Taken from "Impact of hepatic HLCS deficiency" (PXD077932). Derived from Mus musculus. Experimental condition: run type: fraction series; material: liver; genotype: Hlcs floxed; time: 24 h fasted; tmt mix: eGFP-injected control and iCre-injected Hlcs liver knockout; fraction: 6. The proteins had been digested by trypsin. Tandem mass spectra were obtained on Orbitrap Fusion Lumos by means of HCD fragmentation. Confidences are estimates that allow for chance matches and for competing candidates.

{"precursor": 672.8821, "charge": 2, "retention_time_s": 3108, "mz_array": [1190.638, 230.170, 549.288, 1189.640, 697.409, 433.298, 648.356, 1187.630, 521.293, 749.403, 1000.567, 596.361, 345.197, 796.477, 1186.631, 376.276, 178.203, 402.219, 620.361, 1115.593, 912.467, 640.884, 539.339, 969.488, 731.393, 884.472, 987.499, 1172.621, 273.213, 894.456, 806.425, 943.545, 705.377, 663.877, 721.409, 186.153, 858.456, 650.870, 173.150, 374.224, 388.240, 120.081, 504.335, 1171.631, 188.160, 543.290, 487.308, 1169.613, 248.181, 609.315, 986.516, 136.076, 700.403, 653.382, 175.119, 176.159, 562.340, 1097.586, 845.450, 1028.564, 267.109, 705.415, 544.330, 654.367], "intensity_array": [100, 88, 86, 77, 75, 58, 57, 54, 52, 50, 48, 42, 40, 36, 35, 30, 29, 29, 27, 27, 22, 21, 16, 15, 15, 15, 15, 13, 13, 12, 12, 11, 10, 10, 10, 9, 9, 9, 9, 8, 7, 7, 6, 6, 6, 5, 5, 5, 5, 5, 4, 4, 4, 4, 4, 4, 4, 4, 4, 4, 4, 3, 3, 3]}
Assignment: [TMT6plex]-DGFVTYGK[TMT6plex] (99%)
Modified residues: a TMT 6/10/11-plex tag on the N-terminus and a TMT 6/10/11-plex tag on K8
Chemical formula: C57[13C]8H99N11[15N]2O17
Precursor error: +0.4 ppm
Explained intensity: 60%
Protein: Macrophage mannose receptor 1 (Mrc1, Q61830)
Observed mass: 1343.750 Da
Residues the ladder does not order: none
Fragment annotation:
immonium F	120.081
immonium Y	136.076
intact tag	230.170
b1	345.197
a2	374.224
y1	376.276
b2	402.219
y2	433.298
a3	521.293
b3	549.288
y3	596.361
a4	620.361
b4	648.356
parent-H2O²⁺	663.877
y4	697.409
a5	721.409
b5-H2O	731.393
b5	749.403
y5	796.477
a6	884.472
b6-H2O	894.456
b6	912.467
y6	943.545
b7	969.488
y7	1000.567